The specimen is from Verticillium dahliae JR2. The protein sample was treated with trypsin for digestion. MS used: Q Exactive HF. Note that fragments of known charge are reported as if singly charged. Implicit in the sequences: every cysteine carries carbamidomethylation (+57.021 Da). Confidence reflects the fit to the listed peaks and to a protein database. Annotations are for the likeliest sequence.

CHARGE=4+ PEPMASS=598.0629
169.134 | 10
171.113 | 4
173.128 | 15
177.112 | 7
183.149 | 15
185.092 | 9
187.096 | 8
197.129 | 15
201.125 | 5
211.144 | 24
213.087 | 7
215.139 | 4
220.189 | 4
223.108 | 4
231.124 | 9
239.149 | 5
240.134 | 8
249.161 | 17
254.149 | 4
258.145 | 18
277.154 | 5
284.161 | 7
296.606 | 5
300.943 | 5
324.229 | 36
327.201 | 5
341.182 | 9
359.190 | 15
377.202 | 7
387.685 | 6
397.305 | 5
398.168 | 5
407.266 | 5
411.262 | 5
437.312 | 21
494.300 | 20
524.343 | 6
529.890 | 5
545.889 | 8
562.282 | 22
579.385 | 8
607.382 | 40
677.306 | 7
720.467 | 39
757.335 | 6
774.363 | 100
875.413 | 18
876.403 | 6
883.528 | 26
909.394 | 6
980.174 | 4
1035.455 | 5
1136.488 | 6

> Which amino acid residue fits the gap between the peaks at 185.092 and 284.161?
Taking the difference yields 99.069, in agreement with valine (V), residue mass 99.068.

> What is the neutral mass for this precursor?
The value is 2388.222 Da, the product of (m/z − 1.00728) and 4.

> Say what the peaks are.
mz,ion
377.20,y3 +TEK
562.28,y5 +NA
677.31,y6 +D
774.36,y7 +P
387.69,y7++
875.41,y8 +T
1136.49,y10 +TC
185.09,b2 +SP
284.16,b3 +V
494.30,b5 +PL
607.38,b6 +L
720.47,b7 +I
883.53,b8 +Y
258.15,y2-H2O
359.19,y3-H2O
757.34,y7-NH3
579.39,a6
169.13,internal PV-CO
171.11,internal GL
173.13,internal LS-CO
183.15,internal PL-CO
197.13,internal PV
201.13,internal LS
211.14,internal PL
213.09,internal PD
215.14,internal LT
249.16,internal IY-CO
277.15,internal IY
324.23,internal PLL
398.17,internal PDNA
407.27,internal PVPL
437.31,internal PLLI

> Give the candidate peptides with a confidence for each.
SPVPLLIYLSGLTCTPDNATEK
Match confidence: very high

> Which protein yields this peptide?
S-formylglutathione hydrolase (BJF96_g4473, A0AA44WLR5), residues 43 to 64; it is shared, with other genes numbering 1.